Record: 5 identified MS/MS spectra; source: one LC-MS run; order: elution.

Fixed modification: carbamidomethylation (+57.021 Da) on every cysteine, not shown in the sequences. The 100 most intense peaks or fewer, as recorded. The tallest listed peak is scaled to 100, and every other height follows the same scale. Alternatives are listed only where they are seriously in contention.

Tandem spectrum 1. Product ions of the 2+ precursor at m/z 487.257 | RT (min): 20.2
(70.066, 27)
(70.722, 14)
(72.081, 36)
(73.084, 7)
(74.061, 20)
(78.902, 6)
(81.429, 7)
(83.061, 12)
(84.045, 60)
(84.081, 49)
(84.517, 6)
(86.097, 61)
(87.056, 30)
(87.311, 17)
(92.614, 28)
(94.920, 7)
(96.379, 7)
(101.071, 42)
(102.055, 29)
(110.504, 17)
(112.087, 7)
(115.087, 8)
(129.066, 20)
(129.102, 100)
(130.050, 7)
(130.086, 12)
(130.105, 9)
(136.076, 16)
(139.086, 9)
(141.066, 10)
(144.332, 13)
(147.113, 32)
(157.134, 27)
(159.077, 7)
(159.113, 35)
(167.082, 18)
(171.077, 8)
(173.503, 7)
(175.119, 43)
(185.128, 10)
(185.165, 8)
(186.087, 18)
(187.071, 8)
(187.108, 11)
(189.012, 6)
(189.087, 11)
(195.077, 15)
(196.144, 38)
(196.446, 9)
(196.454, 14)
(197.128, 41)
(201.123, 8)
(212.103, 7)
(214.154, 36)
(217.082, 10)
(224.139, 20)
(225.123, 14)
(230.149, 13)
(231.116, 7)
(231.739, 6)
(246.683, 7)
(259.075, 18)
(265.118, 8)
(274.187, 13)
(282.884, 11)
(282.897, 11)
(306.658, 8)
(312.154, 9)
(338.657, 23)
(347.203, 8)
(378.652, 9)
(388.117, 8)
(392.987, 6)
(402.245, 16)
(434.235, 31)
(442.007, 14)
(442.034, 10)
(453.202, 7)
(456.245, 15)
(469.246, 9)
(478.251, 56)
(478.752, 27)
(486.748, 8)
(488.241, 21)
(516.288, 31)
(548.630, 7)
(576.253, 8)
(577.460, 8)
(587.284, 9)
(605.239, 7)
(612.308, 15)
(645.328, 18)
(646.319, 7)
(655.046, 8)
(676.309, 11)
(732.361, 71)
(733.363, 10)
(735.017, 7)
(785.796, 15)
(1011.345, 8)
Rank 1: QLSENQVR
Confidence: secure, 99%
PTMs: none | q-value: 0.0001 | Precursor neutral mass: 972.499 Da
Marked peaks: Imm-V at 72.081, Imm-V iso1 at 73.084, Imm-E-H2O at 84.045, Imm-L/I at 86.097, Imm-N at 87.056, a1 at 101.071, Imm-E at 102.055, Imm-R-NH3 at 112.087, y1 at 175.119, a2 at 214.154, b2-H2O at 224.139, b2-NH3 at 225.123, y2 at 274.187, b3-NH3 at 312.154, y3 at 402.245, precursor-H2O(2+) at 478.251, precursor-H2O(2+) iso1 at 478.752, y4 at 516.288, y5 at 645.328, y6 at 732.361, y6 iso1 at 733.363

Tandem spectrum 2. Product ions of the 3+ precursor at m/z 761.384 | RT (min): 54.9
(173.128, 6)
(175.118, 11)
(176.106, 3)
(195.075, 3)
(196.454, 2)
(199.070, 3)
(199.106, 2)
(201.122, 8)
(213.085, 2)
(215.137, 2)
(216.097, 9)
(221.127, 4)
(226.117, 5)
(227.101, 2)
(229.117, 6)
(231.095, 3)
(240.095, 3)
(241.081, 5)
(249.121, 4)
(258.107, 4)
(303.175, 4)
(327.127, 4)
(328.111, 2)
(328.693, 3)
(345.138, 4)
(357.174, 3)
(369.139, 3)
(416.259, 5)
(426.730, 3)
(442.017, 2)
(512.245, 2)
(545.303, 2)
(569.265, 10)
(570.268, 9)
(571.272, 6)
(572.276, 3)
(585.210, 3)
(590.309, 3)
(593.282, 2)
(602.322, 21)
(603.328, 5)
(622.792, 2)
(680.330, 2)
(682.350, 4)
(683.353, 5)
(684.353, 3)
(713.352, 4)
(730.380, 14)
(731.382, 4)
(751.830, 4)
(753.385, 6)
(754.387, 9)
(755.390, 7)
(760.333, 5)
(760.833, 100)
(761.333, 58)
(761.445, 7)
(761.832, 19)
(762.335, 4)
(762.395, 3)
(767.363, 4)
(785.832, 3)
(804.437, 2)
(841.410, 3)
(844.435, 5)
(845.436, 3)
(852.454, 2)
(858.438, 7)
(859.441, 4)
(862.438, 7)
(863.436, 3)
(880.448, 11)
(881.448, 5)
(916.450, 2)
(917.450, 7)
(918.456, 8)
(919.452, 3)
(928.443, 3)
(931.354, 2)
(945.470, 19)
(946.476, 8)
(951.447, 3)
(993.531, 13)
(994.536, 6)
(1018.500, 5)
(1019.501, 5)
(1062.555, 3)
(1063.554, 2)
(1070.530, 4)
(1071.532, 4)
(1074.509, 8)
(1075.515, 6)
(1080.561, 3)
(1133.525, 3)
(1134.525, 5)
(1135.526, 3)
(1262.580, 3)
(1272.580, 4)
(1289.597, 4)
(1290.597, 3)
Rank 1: VEQVSHSLISQESQQGELQR
Confidence: secure, 99%
PTMs: none | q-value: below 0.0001 | Precursor neutral mass: 2281.130 Da
Marked peaks: y1 at 175.118, a2 at 201.122, internal SQ at 216.097, b2 at 229.117, internal EQ-H2O at 240.095, internal EQ at 258.107, y2 at 303.175, internal SQE-H2O at 327.127, internal SQE at 345.138, b3 at 357.174, y3 at 416.259, y4 at 545.303, y5 at 602.322, y5 iso1 at 603.328, b6 at 680.330, y6-NH3 at 713.352, y6 at 730.380, y6 iso1 at 731.382, b7 at 767.363, y7-NH3 at 841.410, a8 at 852.454, y7 at 858.438, y7 iso1 at 859.441, b8-H2O at 862.438, b8-H2O iso1 at 863.436, b8 at 880.448, b8 iso1 at 881.448, y8-NH3 at 928.443, y8 at 945.470, y8 iso1 at 946.476, b9 at 993.531, b9 iso1 at 994.536, y18-H2O(2+) at 1018.500, b10-H2O at 1062.555, b10-H2O iso1 at 1063.554, y9 at 1074.509, y9 iso1 at 1075.515, b10 at 1080.561, y11-NH3 at 1272.580, y11 at 1289.597, y11 iso1 at 1290.597
Further peaks fit a co-eluting peptide: EEQDTYAIGSYSR [z=2] - y4 at 512.245, y5 at 569.265, y6 at 682.350, y7 at 753.385, y8 at 916.450

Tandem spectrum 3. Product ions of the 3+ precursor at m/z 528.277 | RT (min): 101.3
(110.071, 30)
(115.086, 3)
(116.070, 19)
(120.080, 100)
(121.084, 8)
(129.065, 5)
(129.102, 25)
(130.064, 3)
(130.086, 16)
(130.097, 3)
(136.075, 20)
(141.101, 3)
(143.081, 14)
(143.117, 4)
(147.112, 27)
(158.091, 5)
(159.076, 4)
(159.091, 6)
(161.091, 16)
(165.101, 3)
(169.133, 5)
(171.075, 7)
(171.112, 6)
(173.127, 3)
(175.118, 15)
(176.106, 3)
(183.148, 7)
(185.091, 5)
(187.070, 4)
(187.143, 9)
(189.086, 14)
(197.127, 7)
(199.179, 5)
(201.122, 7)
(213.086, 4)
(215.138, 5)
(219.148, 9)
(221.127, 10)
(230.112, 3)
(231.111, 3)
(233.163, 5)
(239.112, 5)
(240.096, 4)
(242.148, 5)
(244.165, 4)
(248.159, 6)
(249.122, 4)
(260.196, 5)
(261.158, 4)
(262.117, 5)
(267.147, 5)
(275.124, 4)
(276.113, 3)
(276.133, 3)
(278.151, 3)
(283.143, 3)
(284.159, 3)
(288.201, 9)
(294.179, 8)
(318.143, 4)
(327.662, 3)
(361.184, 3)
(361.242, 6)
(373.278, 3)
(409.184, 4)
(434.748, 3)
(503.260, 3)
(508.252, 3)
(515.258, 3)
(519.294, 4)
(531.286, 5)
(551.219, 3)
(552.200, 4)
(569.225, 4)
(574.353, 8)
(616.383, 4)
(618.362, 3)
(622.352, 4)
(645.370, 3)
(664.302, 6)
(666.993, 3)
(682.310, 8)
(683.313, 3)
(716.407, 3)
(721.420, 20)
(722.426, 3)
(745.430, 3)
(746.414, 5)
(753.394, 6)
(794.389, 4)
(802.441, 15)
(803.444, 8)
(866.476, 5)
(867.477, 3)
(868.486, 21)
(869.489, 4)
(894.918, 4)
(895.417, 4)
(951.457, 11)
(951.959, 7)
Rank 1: QTHDSLVGEGWLIK
Confidence: secure, 99%
PTMs: none | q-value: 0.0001 | Precursor neutral mass: 1581.809 Da
Marked peaks: Imm-H at 110.071, y1-H2O at 129.102, y1-NH3 at 130.086, y1 at 147.112, Imm-W at 159.091, y3(2+) at 187.143, b2-NH3 at 213.086, b2 at 230.112, y2 at 260.196, b5-H2O(2+) at 276.113, y3 at 373.278, b5-H2O at 551.219, b5-NH3 at 552.200, b5 at 569.225, y5 at 616.383, b6-H2O at 664.302, b6 at 682.310, b6 iso1 at 683.313, y7 at 802.441, y7 iso1 at 803.444

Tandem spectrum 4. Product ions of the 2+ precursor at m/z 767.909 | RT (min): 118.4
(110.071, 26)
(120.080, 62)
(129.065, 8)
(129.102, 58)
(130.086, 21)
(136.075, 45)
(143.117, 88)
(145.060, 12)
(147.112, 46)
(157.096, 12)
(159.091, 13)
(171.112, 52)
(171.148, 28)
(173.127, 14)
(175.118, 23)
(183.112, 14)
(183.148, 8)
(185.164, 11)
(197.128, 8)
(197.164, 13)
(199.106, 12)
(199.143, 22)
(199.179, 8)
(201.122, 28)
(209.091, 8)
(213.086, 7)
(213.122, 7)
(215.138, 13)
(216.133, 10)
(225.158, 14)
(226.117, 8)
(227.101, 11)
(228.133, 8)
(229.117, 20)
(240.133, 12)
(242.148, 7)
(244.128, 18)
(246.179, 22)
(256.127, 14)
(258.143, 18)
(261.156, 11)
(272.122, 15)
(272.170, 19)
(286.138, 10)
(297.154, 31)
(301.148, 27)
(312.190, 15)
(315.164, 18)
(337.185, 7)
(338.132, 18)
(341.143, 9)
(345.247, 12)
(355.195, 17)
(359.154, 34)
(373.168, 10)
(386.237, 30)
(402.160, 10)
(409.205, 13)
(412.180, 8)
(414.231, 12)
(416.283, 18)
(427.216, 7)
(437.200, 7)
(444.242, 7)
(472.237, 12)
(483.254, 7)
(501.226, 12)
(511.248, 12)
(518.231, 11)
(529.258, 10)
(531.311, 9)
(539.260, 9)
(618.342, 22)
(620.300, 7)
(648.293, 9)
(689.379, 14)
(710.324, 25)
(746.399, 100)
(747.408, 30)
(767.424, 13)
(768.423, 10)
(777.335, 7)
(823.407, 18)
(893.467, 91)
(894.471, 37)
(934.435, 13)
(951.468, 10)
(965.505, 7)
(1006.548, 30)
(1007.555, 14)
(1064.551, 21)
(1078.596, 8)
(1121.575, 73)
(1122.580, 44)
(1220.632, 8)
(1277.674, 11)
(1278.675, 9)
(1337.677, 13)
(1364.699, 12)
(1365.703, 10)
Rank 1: GISGVDLFGASDAVVK
Confidence: secure, 99%
PTMs: none | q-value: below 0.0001 | Precursor neutral mass: 1533.803 Da
Marked peaks: Imm-F at 120.080, internal GA at 129.065, y1-H2O at 129.102, y1-NH3 at 130.086, a2 at 143.117, internal SG at 145.060, y1 at 147.112, internal GV at 157.096, b2 at 171.112, internal VV-CO at 171.148, internal IS-CO at 173.127, internal IS-H2O at 183.112, internal VV at 199.143, internal IS at 201.122, internal SGV-H2O at 226.117, internal DL at 229.117, b3-H2O at 240.133, internal SGV at 244.128, y2 at 246.179, b3 at 258.143, internal LF at 261.156, internal GVD at 272.122, internal DAV at 286.138, b4-H2O at 297.154, b4 at 315.164, y3 at 345.247, internal SGVD at 359.154, internal SDAV at 373.168, a5 at 386.237, b5 at 414.231, y4 at 416.283, b6-H2O at 511.248, b6 at 529.258, y5 at 531.311, y6 at 618.342, y7 at 689.379, y8 at 746.399, y8 iso1 at 747.408, y9 at 893.467, y9 iso1 at 894.471, y10 at 1006.548, y10 iso1 at 1007.555, y11 at 1121.575, y11 iso1 at 1122.580, y13 at 1277.674, y13 iso1 at 1278.675, y14 at 1364.699, y14 iso1 at 1365.703

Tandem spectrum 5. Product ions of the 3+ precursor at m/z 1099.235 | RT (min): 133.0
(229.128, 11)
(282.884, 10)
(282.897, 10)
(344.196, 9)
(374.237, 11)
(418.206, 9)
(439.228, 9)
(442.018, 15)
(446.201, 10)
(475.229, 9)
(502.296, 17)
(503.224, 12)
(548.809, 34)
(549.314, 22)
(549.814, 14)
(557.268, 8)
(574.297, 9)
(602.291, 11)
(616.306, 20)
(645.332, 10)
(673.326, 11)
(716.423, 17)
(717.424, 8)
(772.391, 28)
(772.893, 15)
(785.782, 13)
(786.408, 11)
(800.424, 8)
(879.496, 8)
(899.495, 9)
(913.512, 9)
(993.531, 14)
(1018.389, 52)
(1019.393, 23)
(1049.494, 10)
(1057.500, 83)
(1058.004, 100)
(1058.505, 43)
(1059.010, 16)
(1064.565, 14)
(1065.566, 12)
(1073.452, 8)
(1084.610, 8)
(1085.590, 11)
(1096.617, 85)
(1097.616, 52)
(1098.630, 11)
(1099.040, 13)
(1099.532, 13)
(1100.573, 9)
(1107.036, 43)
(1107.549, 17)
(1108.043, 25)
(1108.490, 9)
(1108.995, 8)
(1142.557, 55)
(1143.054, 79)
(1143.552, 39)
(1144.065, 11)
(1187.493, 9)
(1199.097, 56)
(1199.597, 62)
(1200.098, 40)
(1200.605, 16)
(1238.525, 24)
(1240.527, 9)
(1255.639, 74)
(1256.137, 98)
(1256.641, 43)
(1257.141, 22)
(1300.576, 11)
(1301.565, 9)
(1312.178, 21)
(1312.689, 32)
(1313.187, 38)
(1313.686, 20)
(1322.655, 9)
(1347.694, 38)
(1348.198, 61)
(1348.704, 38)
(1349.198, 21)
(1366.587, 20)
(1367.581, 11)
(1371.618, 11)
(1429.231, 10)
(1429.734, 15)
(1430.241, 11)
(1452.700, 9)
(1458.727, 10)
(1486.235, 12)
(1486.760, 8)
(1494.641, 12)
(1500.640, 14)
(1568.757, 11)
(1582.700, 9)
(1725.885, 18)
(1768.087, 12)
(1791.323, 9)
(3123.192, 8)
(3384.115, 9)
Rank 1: VAGPGGYAILLAVPGATEDASSSDPAASTQRPLR
Confidence: probable, 90%
PTMs: none | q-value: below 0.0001 | Precursor neutral mass: 3294.683 Da
Marked peaks: b6 at 439.228, internal PGGYA at 446.201, y10(2+) at 548.809, y10(2+) iso1 at 549.314, y10(2+) iso2 at 549.814, a7 at 574.297, b7 at 602.291, a8 at 645.332, b8 at 673.326, y15(2+) at 772.391, y15(2+) iso1 at 772.893, b9 at 786.408, b10 at 899.495, y21(2+) at 1057.500, y21(2+) iso1 at 1058.004, y21(2+) iso2 at 1058.505, y21(2+) iso3 at 1059.010, y10 at 1096.617, y10 iso1 at 1097.616, y22(2+) at 1107.036, y23(2+) at 1142.557, y23(2+) iso1 at 1143.054, y23(2+) iso2 at 1143.552, y24(2+) at 1199.097, y24(2+) iso1 at 1199.597, y24(2+) iso2 at 1200.098, y24(2+) iso3 at 1200.605, y25(2+) at 1255.639, y25(2+) iso1 at 1256.137, y25(2+) iso2 at 1256.641, y25(2+) iso3 at 1257.141, y26(2+) at 1312.178, y26(2+) iso1 at 1312.689, y26(2+) iso2 at 1313.187, y26(2+) iso3 at 1313.686, y27(2+) at 1347.694, y27(2+) iso1 at 1348.198, y27(2+) iso2 at 1348.704, y27(2+) iso3 at 1349.198, y28(2+) at 1429.231, y28(2+) iso1 at 1429.734, y28(2+) iso2 at 1430.241

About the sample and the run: Derived from Sparus aurata. The sample: material: skin mucus; treatment: hypoxia. The digestion used trypsin. Mass spectrometer: Q Exactive.